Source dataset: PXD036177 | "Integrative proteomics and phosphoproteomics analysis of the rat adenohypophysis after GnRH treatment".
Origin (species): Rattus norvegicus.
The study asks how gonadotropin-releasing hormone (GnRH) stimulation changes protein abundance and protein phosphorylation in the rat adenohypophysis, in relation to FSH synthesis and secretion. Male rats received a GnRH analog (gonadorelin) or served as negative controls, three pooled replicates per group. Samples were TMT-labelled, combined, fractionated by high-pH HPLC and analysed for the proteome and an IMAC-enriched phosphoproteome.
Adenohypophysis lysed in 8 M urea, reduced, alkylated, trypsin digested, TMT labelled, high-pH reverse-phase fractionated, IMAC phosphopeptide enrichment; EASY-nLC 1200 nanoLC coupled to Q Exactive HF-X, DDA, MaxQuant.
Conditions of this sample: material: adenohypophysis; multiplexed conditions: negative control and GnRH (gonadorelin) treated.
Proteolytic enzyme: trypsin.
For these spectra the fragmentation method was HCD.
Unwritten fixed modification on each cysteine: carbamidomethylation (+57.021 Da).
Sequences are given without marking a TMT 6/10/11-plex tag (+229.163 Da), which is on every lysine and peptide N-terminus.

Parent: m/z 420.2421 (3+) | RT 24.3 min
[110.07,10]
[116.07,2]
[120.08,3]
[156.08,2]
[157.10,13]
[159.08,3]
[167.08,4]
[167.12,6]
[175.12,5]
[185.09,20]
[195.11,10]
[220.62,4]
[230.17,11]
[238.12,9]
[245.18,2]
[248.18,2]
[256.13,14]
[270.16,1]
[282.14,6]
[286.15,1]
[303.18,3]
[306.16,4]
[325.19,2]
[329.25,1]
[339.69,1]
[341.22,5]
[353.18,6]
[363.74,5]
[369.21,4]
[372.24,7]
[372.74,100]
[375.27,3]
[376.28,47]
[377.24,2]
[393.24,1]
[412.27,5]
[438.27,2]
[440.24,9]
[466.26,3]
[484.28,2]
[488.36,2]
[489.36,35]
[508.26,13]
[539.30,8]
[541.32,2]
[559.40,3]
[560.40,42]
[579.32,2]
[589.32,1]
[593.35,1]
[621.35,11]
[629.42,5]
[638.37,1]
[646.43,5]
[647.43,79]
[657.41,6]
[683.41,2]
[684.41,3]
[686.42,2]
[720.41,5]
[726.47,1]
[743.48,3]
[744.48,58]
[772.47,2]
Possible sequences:
#1 YDLVVHQR 0.90
PTMs: only the fixed ones | Formula: C54[13C]4H92N15[15N]O15 | Calculated mass: 1257.7033 Da | Cleavages seen: 7 of 7 | Source protein: Zinc finger protein 672 (Znf672, Q642B2) | Organism: Rattus norvegicus | Precursor neutral mass: 1257.704 Da | Order not shown by the fragments: none
Fragment annotation:
* 175.12 = y1
* 303.18 = y2
* 440.24 = y3
* 220.62 = y3²⁺
* 539.30 = y4
* 270.16 = y4²⁺
* 638.37 = y5
* 393.24 = b1
* 508.26 = b2
* 621.35 = b3
* 720.41 = b4
* 286.15 = y2-NH3
* 593.35 = a3
* 110.07 = imm H
* 230.17 = cleaved tag